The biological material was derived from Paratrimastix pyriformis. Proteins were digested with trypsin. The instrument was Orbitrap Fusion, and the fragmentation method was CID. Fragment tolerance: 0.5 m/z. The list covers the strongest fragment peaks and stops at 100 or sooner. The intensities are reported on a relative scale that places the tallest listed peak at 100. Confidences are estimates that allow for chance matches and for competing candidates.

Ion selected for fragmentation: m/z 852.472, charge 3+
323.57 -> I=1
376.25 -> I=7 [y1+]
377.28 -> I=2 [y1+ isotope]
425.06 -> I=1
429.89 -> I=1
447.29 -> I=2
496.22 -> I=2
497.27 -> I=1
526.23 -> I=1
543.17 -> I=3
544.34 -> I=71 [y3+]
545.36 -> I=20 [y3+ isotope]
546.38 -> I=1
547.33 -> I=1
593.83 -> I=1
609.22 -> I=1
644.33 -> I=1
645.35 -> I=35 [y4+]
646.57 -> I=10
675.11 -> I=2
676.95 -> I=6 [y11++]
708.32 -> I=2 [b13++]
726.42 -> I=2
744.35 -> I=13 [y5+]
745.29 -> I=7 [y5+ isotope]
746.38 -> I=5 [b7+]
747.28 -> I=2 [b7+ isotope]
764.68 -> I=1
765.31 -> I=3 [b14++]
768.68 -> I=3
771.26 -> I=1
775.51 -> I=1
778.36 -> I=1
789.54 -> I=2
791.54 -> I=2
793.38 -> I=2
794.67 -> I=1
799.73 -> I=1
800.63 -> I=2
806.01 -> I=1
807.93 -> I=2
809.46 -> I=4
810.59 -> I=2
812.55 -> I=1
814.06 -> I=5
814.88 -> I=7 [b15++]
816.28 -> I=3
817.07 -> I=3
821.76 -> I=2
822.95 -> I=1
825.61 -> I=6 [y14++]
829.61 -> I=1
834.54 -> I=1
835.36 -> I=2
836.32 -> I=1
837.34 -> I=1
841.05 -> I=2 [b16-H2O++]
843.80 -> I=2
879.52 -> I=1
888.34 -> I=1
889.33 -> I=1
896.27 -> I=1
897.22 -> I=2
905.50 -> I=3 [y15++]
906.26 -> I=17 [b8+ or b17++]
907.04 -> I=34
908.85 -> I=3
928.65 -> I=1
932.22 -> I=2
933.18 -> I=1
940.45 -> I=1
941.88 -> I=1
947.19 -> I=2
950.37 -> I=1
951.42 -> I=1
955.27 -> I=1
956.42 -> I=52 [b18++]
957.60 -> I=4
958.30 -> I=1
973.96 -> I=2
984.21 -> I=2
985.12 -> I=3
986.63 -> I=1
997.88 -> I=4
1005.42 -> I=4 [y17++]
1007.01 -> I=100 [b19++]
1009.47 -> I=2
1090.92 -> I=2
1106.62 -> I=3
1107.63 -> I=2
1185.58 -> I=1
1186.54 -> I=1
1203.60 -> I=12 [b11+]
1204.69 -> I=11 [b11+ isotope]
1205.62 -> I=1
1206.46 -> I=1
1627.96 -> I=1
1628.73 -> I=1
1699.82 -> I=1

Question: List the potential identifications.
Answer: AYPTLEAC(cam)PTVPDLVAIVTPAK(tmt) [high, 99%]

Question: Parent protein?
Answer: Acetyl-CoA synthetase (PAPYR_6378, A0ABQ8UIG0), residues 58 to 79.

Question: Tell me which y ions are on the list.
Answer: y1, y3, y4, y5, y11, y14, y15 and y17.

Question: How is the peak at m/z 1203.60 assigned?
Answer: It is b11+ at m/z 1203.60: the first 11 residues (AYPTLEACPTV), charge 1+.

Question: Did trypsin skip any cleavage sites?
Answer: Zero.